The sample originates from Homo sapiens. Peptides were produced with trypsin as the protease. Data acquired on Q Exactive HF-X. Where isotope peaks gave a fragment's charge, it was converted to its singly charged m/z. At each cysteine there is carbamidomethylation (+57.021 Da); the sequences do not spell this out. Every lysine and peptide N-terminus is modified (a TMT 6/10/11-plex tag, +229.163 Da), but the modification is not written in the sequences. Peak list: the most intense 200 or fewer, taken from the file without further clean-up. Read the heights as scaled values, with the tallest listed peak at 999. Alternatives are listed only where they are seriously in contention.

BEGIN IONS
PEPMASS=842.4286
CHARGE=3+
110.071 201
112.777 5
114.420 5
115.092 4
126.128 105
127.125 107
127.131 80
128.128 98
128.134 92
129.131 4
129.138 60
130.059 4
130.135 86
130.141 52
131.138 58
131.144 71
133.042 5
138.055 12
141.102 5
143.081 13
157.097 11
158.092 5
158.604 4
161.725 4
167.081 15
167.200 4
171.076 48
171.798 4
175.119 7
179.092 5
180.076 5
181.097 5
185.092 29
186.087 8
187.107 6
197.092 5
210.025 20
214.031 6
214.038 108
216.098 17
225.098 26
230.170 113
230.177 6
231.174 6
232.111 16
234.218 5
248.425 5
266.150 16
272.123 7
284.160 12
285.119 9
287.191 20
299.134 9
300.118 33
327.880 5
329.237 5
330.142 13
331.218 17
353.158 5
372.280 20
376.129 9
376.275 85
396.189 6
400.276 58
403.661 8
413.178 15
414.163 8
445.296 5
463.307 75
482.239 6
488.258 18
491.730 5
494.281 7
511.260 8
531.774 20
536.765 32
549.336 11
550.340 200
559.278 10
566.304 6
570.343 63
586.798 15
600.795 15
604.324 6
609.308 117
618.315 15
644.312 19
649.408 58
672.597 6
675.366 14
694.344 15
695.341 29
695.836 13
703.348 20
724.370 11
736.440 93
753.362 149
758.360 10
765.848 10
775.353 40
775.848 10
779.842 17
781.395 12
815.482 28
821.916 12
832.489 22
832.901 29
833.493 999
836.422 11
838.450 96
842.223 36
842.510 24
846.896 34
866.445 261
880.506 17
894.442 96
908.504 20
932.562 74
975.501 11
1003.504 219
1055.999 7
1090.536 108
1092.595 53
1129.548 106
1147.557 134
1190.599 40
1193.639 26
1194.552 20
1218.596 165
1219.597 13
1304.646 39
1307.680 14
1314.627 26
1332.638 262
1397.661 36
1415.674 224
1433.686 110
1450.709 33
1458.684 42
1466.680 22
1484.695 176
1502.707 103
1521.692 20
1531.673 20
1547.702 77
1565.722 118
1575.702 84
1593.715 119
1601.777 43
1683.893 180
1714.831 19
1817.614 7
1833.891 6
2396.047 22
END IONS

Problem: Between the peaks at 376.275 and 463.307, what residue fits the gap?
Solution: The gap equals 87.032 and corresponds to serine (S), which has a residue mass of 87.032.

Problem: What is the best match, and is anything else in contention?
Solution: TYDSGIHSGANTCVPSVSSK (confidence 99%)

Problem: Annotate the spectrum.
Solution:
ion	m/z
imm. H	110.071
tag reporter	126.128
tag reporter	127.125
tag reporter	127.131
tag reporter	128.128
tag reporter	128.134
tag reporter	129.131
tag reporter	129.138
tag reporter	130.135
tag reporter	130.141
tag reporter	131.138
tag reporter	131.144
imm. C(cam)	133.042
int(PS-CO)	157.097
int(AN-CO)	158.092
int(PS-H2O)	167.081
int(PS)	185.092
int(AN)	186.087
int(SV)	187.107
int(NT)	216.098
int(HS)	225.098
cleaved tag	230.170
cleaved tag isotope	231.174
int(VPS-H2O)	266.150
int(VPS)	284.160
int(SGAN)	330.142
b1	331.218
int(HSGA)	353.158
int(NTC)	376.129
y1	376.275
y2-H2O	445.296
y2	463.307
b2	494.281
b8-H2O++	536.765
y3	550.340
b10-H2O++	600.795
b3	609.308
y4	649.408
y5	736.440
b5	753.362
y6-H2O	815.482
y6	833.493
precursor-H2O+++	836.422
a6	838.450
b14++	846.896
b6	866.445
y7	932.562
b7	1003.504
b8	1090.536
y8	1092.595
b9-H2O	1129.548
b9	1147.557
a10	1190.599
y9	1193.639
b10	1218.596
b10 isotope	1219.597
a11	1304.646
y10	1307.680
b11-H2O	1314.627
b11	1332.638
b12-H2O	1415.674
b12	1433.686
a13	1565.722
b13-H2O	1575.702
b13	1593.715